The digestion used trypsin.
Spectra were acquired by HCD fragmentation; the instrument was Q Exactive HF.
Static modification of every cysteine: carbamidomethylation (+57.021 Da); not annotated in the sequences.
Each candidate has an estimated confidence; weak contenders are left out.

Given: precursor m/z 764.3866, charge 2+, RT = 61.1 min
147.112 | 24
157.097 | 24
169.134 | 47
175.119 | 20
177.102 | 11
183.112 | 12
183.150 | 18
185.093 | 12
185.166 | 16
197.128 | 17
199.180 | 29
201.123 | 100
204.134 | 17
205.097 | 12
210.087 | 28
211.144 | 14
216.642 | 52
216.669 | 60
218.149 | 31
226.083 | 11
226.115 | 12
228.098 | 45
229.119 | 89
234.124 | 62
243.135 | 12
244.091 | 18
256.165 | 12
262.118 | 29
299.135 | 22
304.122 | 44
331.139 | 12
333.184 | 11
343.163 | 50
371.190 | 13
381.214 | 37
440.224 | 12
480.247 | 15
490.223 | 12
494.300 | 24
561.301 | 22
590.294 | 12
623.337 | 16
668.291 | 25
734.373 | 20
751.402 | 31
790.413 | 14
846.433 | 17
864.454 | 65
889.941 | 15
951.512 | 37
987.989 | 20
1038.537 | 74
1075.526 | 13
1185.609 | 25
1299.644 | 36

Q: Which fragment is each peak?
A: 147.112 y1 | 201.123 a2 | 218.149 y2 | 229.119 b2 | 343.163 b3 | 371.190 internal IQE | 381.214 y3 | 490.223 b4 | 494.300 y4 | 623.337 y5 | 734.373 y6-NH3 | 751.402 y6 | 951.512 y8 | 1038.537 y9 | 1185.609 y10 | 1299.644 y11

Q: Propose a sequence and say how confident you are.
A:
1. VENFSSIQELYAK	0.99

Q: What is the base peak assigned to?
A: At m/z 201.123: a2, corresponding to the first 2 residues (VE), charge 1+, minus CO.